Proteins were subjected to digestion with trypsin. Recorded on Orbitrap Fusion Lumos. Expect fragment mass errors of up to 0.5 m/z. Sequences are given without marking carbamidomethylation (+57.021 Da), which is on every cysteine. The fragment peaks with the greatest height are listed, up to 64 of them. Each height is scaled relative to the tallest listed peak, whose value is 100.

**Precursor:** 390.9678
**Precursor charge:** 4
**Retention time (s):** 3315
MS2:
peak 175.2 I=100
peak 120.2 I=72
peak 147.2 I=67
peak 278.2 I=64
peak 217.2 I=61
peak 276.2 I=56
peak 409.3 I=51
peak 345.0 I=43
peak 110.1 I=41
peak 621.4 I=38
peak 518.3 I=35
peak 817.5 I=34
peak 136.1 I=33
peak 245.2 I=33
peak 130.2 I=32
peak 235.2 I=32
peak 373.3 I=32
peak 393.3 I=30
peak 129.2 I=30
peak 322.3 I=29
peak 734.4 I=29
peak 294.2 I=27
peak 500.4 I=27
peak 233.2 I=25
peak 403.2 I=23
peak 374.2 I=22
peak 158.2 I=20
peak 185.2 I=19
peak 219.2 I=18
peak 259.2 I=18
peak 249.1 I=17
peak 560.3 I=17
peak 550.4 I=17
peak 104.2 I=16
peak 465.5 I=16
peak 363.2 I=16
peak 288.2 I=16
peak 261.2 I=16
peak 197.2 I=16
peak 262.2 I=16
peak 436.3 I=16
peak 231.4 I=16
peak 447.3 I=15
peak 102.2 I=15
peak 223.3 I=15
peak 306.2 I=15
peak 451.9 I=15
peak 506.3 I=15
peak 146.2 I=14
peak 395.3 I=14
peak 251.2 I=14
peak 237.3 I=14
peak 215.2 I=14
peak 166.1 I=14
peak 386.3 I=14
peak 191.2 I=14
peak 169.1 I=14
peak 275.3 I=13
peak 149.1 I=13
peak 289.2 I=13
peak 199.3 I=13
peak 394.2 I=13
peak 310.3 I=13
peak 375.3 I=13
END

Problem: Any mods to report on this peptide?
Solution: Nope.

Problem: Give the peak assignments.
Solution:
| m/z | ion |
|---|---|
| 175.2 | y1+ +R |
| 276.2 | y2+ +T |
| 518.3 | y4+ +EL |
| 310.3 | b3+ +ATH |
| 447.3 | b4+ +H |
| 560.3 | b5+ +I |
| 345.0 | b6++ +Q |
| 817.5 | b7+ +E |
| 409.3 | b7++ |
| 158.2 | y1-NH3+ |
| 259.2 | y2-NH3+ |
| 500.4 | y4-H2O+ |
| 110.1 | immonium H |

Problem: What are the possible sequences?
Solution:
1. ATHHIQEIIELTR: 99%

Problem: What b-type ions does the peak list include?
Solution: b3, b4, b5, b6 and b7.

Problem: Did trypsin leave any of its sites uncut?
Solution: Missed sites: 0.

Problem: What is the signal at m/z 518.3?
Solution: Peak at m/z 518.3, assigned y4+: the last 4 residues (ELTR), charge 1+.

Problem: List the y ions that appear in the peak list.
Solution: y1, y2 and y4.